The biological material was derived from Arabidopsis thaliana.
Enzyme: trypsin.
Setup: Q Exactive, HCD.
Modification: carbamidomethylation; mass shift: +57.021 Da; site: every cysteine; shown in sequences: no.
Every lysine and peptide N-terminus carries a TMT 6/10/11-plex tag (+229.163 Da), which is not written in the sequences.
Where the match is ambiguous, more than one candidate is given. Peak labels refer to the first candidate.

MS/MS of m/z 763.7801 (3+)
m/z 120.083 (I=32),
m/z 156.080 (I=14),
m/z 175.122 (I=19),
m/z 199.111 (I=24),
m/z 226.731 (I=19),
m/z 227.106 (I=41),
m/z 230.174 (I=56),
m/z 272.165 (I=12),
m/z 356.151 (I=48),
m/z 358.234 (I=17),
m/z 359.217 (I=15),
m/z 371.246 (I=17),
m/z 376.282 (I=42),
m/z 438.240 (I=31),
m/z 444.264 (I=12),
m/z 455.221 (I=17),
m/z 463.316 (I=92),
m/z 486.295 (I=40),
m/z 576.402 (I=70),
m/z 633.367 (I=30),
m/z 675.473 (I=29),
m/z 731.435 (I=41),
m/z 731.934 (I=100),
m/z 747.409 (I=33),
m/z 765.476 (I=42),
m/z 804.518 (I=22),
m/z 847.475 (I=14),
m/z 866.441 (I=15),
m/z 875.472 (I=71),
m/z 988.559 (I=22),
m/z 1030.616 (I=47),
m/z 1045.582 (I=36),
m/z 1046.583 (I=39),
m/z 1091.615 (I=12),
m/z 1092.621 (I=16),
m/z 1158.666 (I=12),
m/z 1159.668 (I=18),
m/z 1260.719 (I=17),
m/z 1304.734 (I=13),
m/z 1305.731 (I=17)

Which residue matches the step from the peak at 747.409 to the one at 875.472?
The observed gap, 128.063, agrees with the residue mass of glutamine (Q), 128.059.

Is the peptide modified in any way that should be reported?
Modifications to report: none.

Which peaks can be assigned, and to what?
y1 +K = 376.282 | y2 +S = 463.316 | y3 +I = 576.402 | y4 +V = 675.473 | y5 +E = 804.518 | y7 +PE = 1030.616 | b1 +Q = 358.234 | b2 +Q = 486.295 | b3 +F = 633.367 | b4 +N = 747.409 | b5 +Q = 875.472 | b6 +I = 988.559 | b7 +G = 1045.582 | b8 +L = 1158.666 | a5 = 847.475 | internal-TP = 199.111 | internal-PE = 227.106 | internal-GLT = 272.165 | internal-PEE = 356.151 | internal-PEEV = 455.221 | F immonium = 120.083 | whole tag = 230.174 | b7 isotope = 1046.583

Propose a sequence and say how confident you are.
QQFNQIGLTPEEVISK
Confidence: confident

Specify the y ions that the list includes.
y1, y2, y3, y4, y5 and y7.

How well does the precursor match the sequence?
The theoretical value, m/z 763.7667, yields a relative error of +17.6 ppm.

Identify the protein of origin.
Protein TIC 40, chloroplastic (TIC40, Q9FMD5), residues 377 to 392; it is shared, with other genes numbering 2.